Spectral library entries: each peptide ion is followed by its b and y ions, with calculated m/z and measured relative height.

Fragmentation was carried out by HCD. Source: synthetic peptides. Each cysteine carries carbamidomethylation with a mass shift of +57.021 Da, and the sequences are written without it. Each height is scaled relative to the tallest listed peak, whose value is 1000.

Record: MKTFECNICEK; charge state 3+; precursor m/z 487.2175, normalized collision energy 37
-----
147.113 383 [y1+]
181.099 26 [b3++]
260.143 190 [b2+]
276.155 238 [y2+]
361.190 108 [b3+]
436.186 1000 [y3+]
508.259 104 [b4+]
549.270 415 [y4+]
637.301 101 [b5+]
663.313 216 [y5+]
823.344 117 [y6+]
-----

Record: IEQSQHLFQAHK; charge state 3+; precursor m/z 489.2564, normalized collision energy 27
-----
147.113 40 [y1+]
243.134 305 [b2+]
284.172 48 [y2+]
355.209 34 [y3+]
362.175 15 [b6++]
371.193 24 [b3+]
372.214 8 [y6++]
418.717 7 [b7++]
440.743 55 [y7++]
458.225 4 [b4+]
483.267 40 [y4+]
504.772 23 [y8++]
548.288 239 [y9++]
586.283 14 [b5+]
612.318 574 [y10++]
630.336 117 [y5+]
660.328 22 [b11++]
676.839 1000 [y11++]
723.342 35 [b6+]
743.420 77 [y6+]
836.426 8 [b7+]
880.479 55 [y7+]
983.495 5 [b8+]
1008.537 11 [y8+]
1095.569 22 [y9+]
1111.553 5 [b9+]
1182.590 12 [b10+]
-----

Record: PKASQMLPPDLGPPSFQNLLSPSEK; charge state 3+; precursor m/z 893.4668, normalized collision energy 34
-----
147.113 185 [y1+]
226.155 185 [b2+]
276.155 85 [y2+]
363.187 141 [y3+]
460.240 880 [y4+]
512.283 51 [b5+]
533.273 47 [b10++]
547.272 534 [y5+]
643.323 159 [b6+]
660.356 233 [y6+]
666.853 50 [b13++]
673.851 121 [y12++]
722.378 980 [y13++]
750.888 67 [y14++]
756.407 1000 [b7+]
773.440 62 [y7+]
853.460 87 [b8+]
887.483 190 [y8+]
953.480 65 [b18++]
961.997 386 [y18++]
1015.542 109 [y9+]
1065.540 127 [b10+]
1066.564 55 [b20++]
1162.610 131 [y10+]
1178.624 126 [b11+]
1235.645 371 [b12+]
1249.642 91 [y11+]
1346.695 321 [y12+]
1443.748 129 [y13+]
1500.769 86 [y14+]
-----

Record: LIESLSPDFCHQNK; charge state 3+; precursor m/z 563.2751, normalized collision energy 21
-----
147.113 3 [y1+]
227.175 257 [b2+]
261.156 7 [y2+]
263.640 1 [y4++]
343.656 1 [y5++]
356.218 34 [b3+]
389.214 8 [y3+]
417.190 27 [y6++]
443.250 13 [b4+]
474.703 2 [y7++]
523.230 86 [y8++]
556.334 7 [b5+]
566.746 145 [y9++]
623.288 58 [y10++]
643.366 4 [b6+]
666.804 202 [y11++]
686.304 8 [y5+]
731.325 1000 [y12++]
787.867 74 [y13++]
833.372 7 [y6+]
855.446 1 [b8+]
948.399 3 [y7+]
1045.452 37 [y8+]
1132.484 10 [y9+]
1245.568 1 [y10+]
-----

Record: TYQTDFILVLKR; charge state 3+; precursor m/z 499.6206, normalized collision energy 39
-----
175.119 1000 [y1+]
265.118 62 [b2+]
303.214 76 [y2+]
314.729 34 [y5++]
371.271 20 [y6++]
416.298 278 [y3+]
444.805 41 [y7++]
502.319 47 [y8++]
515.366 378 [y4+]
628.450 621 [y5+]
741.535 177 [y6+]
888.603 107 [y7+]
1003.630 108 [y8+]
1104.678 54 [y9+]
-----

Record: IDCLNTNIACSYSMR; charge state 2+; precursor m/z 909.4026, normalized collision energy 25
-----
175.119 94 [y1+]
229.118 20 [b2+]
306.159 23 [y2+]
389.149 415 [b3+]
393.191 161 [y3+]
502.233 110 [b4+]
556.255 41 [y4+]
616.276 84 [b5+]
643.287 214 [y5+]
717.324 78 [b6+]
795.347 204 [y13++]
803.317 374 [y6+]
831.367 105 [b7+]
874.355 1000 [y7+]
944.451 190 [b8+]
987.439 299 [y8+]
1015.488 30 [b9+]
1101.482 334 [y9+]
1175.518 26 [b10+]
1202.529 352 [y10+]
1316.572 443 [y11+]
1429.656 87 [y12+]
-----

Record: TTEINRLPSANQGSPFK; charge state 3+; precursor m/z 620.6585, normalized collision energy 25
-----
147.113 15 [y1+]
203.103 289 [b2+]
294.181 4 [y2+]
332.145 70 [b3+]
332.177 6 [y6++]
358.190 55 [b6++]
389.198 15 [y7++]
391.234 50 [y3+]
414.732 28 [b7++]
424.717 5 [y8++]
445.229 17 [b4+]
463.259 8 [b8++]
478.266 13 [y4+]
506.775 12 [b9++]
516.759 108 [y10++]
535.287 70 [y5+]
542.293 9 [b10++]
559.272 2 [b5+]
573.301 10 [y11++]
599.315 12 [b11++]
651.352 33 [y12++]
663.344 48 [b12++]
663.346 48 [y6+]
691.855 4 [b13++]
708.373 255 [y13++]
715.373 42 [b6+]
735.371 3 [b14++]
764.915 375 [y14++]
777.389 51 [y7+]
828.457 73 [b7+]
829.436 1000 [y15++]
848.426 28 [y8+]
857.431 2 [b16++]
879.960 90 [y16++]
935.458 40 [y9+]
1012.542 6 [b9+]
1032.511 99 [y10+]
1083.579 10 [b10+]
1145.595 5 [y11+]
1197.622 4 [b11+]
-----

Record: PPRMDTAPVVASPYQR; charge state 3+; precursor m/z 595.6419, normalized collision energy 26
-----
175.119 36 [y1+]
282.150 159 [y4++]
299.144 45 [b5++]
325.666 116 [y5++]
349.668 26 [b6++]
385.187 222 [b7++]
410.719 34 [y7++]
433.713 793 [b8++]
466.241 45 [y3+]
483.247 833 [b9++]
508.780 326 [y9++]
532.781 500 [b10++]
563.294 584 [y4+]
568.300 229 [b11++]
597.281 42 [b5+]
611.816 98 [b12++]
650.326 776 [y5+]
652.336 12 [y12++]
698.329 50 [b6+]
721.363 1000 [y6+]
769.366 762 [b7+]
820.431 701 [y7+]
844.433 54 [y15++]
919.500 137 [y8+]
965.487 475 [b9+]
1016.552 138 [y9+]
1064.556 68 [b10+]
1135.593 27 [b11+]
-----

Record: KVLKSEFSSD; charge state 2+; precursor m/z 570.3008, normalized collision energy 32
-----
134.045 321 [y1+]
221.077 1000 [y2+]
228.171 122 [b2+]
308.109 254 [y3+]
341.255 237 [b3+]
416.750 59 [b7++]
455.177 95 [y4+]
460.266 112 [b8++]
469.350 148 [b4+]
503.782 130 [b9++]
556.382 48 [b5+]
671.252 48 [y6+]
685.424 141 [b6+]
799.347 254 [y7+]
832.493 297 [b7+]
912.431 572 [y8+]
919.525 377 [b8+]
1006.557 42 [b9+]
1011.499 377 [y9+]
-----

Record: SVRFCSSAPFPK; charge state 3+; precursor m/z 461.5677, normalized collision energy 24
-----
147.113 60 [y1+]
187.108 94 [b2+]
244.166 646 [y2+]
244.647 374 [y4++]
280.166 58 [y5++]
325.658 122 [b5++]
343.209 66 [b3+]
367.198 29 [y7++]
369.174 77 [b6++]
391.234 95 [y3+]
412.690 68 [b7++]
447.213 34 [y8++]
448.208 44 [b8++]
488.287 1000 [y4+]
490.277 100 [b4+]
496.735 25 [b9++]
559.324 363 [y5+]
598.798 652 [y10++]
646.356 396 [y6+]
648.332 100 [y11++]
650.308 174 [b5+]
733.388 276 [y7+]
737.340 124 [b6+]
824.372 175 [b7+]
893.419 10 [y8+]
895.409 165 [b8+]
-----

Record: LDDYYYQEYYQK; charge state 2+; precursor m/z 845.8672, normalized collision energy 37
-----
147.113 133 [y1+]
229.118 466 [b2+]
275.171 207 [y2+]
344.145 1000 [b3+]
438.235 399 [y3+]
507.209 62 [b4+]
601.298 265 [y4+]
670.272 20 [b5+]
730.341 158 [y5+]
858.399 83 [y6+]
1021.463 157 [y7+]
1184.526 73 [y8+]
1347.589 5 [y9+]
1462.616 4 [y10+]
1577.643 4 [y11+]
-----

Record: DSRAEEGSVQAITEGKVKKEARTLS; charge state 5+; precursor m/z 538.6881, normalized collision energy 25
-----
106.050 81 [y1+]
203.066 21 [b2+]
280.127 69 [b5++]
344.648 92 [b6++]
359.167 42 [b3+]
373.159 63 [b7++]
402.732 19 [y7++]
406.251 43 [y11+++]
416.675 109 [b8++]
430.204 38 [b4+]
482.947 86 [y13+++]
520.642 200 [y14+++]
544.321 546 [y15+++]
559.247 198 [b5+]
565.757 31 [b11++]
587.007 1000 [y16+++]
608.872 74 [y11++]
620.030 330 [y17+++]
649.041 219 [y18+++]
668.048 361 [y19+++]
673.394 90 [y12++]
676.362 62 [y6+]
688.290 109 [b6+]
711.062 90 [y20+++]
723.917 315 [y13++]
745.311 109 [b7+]
780.459 127 [y14++]
815.978 139 [y15++]
832.343 280 [b8+]
880.007 53 [y16++]
931.412 70 [b9+]
-----